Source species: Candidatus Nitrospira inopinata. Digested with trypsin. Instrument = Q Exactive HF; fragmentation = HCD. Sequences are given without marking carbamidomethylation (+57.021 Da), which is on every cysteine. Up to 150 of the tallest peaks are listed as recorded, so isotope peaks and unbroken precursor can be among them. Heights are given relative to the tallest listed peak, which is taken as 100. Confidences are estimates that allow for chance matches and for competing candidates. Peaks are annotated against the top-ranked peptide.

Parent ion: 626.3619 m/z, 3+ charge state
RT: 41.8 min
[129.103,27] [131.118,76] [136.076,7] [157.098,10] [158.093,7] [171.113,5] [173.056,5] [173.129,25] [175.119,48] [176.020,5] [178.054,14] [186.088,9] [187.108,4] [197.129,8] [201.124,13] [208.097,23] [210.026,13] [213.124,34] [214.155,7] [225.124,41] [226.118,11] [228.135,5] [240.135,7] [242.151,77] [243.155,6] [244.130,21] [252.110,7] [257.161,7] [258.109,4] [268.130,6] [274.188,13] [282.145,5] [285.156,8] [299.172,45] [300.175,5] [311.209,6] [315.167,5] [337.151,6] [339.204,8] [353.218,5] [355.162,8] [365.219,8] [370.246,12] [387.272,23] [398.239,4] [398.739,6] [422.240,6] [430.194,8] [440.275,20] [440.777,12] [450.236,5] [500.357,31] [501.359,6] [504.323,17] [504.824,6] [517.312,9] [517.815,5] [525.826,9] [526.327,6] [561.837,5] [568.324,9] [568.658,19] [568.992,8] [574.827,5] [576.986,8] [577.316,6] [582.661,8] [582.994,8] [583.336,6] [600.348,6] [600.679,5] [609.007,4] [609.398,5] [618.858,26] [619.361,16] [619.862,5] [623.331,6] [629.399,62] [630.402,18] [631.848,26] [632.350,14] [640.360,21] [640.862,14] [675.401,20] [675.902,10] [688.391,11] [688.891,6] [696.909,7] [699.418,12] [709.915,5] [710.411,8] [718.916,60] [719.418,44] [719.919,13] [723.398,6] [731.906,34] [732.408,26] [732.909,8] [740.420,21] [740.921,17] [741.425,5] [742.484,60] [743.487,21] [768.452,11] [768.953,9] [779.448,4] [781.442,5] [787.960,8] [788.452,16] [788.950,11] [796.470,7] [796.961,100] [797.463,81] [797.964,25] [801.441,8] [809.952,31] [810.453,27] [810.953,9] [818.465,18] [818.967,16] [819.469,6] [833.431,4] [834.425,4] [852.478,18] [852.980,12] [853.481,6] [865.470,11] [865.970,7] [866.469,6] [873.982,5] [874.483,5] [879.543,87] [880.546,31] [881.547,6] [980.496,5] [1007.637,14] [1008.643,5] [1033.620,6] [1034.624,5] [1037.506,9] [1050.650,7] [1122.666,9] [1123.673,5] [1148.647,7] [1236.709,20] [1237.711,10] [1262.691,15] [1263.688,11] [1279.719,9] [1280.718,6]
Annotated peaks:
  129.103 internal GV-CO
  157.098 internal GV
  158.093 y1-NH3
  173.129 internal SI-CO
  175.119 y1
  186.088 internal QG
  187.108 internal VS
  201.124 internal SI
  214.155 a2
  225.124 b2-NH3
  226.118 internal GVS-H2O
  228.135 internal IN
  242.151 b2
  243.155 b2 isotope
  244.130 internal GVS
  257.161 y2-NH3
  274.188 y2
  282.145 b3-NH3
  285.156 internal QGV
  299.172 b3
  300.175 b3 isotope
  315.167 internal SIN
  370.246 y3-NH3
  387.272 y3
  398.239 b4
  430.194 internal SIND
  440.275 y7++
  440.777 y7++ isotope
  500.357 y4
  501.359 y4 isotope
  517.312 y8-NH3++
  517.815 y8-NH3++ isotope
  525.826 y8++
  526.327 y8++ isotope
  574.827 y9-NH3++
  583.336 y9++
  629.399 y5
  630.402 y5 isotope
  631.848 y10-NH3++
  632.350 y10-NH3++ isotope
  640.360 y10++
  640.862 y10++ isotope
  688.391 y11-NH3++
  688.891 y11-NH3++ isotope
  696.909 y11++
  731.906 y12-NH3++
  732.408 y12-NH3++ isotope
  732.909 y12-NH3++ 2nd isotope
  740.420 y12++
  740.921 y12++ isotope
  741.425 y12++ 2nd isotope
  742.484 y6
  743.487 y6 isotope
  781.442 y13-NH3++
  809.952 y14-NH3++
  810.453 y14-NH3++ isotope
  810.953 y14-NH3++ 2nd isotope
  818.465 y14++
  818.967 y14++ isotope
  819.469 y14++ 2nd isotope
  873.982 y15-NH3++
  874.483 y15-NH3++ isotope
  879.543 y7
  880.546 y7 isotope
  881.547 y7 2nd isotope
  1033.620 y8-NH3
  1034.624 y8-NH3 isotope
  1050.650 y8
  1148.647 y9-NH3
  1262.691 y10-NH3
  1263.688 y10-NH3 isotope
  1279.719 y10
  1280.718 y10 isotope
Proposed sequence: LQGVSINDK(carb)HIEIIVR
Confidence: unlikely, 35%
Competing matches: (carb)-LQGVSINDKHIEIIVR (unlikely, 30%); another sequence or form (unlikely, 35%)
These differ only in where the modification sits.